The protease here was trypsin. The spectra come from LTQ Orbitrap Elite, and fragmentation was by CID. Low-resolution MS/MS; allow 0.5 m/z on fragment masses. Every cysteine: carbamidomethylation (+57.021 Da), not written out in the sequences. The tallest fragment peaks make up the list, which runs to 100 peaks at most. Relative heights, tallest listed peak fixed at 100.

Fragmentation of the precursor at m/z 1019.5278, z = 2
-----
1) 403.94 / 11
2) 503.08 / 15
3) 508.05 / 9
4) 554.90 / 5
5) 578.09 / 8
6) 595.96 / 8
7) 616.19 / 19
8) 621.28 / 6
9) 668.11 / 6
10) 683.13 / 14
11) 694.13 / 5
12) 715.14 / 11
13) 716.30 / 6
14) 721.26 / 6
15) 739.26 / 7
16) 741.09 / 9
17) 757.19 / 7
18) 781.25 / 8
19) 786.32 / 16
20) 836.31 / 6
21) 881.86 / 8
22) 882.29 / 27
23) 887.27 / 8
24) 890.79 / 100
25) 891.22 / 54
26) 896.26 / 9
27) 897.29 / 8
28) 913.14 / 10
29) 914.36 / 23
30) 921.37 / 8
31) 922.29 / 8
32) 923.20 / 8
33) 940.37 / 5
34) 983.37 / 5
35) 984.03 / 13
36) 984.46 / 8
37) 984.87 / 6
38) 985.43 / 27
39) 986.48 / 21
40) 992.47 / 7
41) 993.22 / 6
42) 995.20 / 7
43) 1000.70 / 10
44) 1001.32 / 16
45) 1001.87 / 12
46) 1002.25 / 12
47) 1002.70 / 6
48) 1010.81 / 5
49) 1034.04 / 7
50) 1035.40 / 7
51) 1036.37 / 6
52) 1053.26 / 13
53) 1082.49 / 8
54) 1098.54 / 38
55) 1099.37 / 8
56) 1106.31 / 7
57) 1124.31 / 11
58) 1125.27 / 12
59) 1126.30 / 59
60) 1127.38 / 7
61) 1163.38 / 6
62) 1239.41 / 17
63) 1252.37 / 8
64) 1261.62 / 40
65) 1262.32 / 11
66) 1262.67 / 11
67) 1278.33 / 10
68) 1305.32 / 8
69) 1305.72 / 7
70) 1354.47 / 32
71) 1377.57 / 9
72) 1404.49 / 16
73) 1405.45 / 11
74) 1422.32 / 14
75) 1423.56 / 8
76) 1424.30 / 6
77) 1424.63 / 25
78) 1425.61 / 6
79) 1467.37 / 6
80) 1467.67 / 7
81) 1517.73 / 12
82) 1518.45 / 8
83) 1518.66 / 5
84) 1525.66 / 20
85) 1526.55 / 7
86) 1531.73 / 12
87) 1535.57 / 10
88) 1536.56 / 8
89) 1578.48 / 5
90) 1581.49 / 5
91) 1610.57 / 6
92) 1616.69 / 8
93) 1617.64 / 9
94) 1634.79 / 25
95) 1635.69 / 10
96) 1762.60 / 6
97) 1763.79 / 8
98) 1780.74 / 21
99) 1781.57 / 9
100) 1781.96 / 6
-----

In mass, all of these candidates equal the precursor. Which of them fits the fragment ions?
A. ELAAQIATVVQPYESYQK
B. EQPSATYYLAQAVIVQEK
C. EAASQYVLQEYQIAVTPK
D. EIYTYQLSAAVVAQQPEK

Answer: B (EQPSATYYLAQAVIVQEK).

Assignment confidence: confident, 99%
Fragment ions: 403.94 [y3+]; 503.08 [y4+]; 616.19 [y5+]; 715.14 [y6+]; 786.32 [y7+]; 914.36 [y8+]; 985.43 [y9+]; 1098.54 [y10+]; 1261.62 [y11+]; 1424.63 [y12+]; 1525.66 [y13+]; 1780.74 [y16+]; 890.79 [y16++]; 940.37 [b8+]; 1053.26 [b9+]; 1124.31 [b10+]; 1252.37 [b11+]; 1535.57 [b14+]; 1634.79 [b15+]; 1763.79 [y16-NH3+]; 922.29 [b8-H2O+]; 1035.40 [b9-H2O+]; 1106.31 [b10-H2O+]; 1404.49 [b13-H2O+]; 1616.69 [b15-H2O+]; 1617.64 [b15-NH3+]; 716.30 [y6+ M+1]; 986.48 [y9+ M+1]; 1099.37 [y10+ M+1]; 1405.45 [b13-H2O+ M+1]; 1425.61 [y12+ M+1]; 1526.55 [y13+ M+1]; 1536.56 [b14+ M+1]; 1635.69 [b15+ M+1]; 1781.57 [y16+ M+1]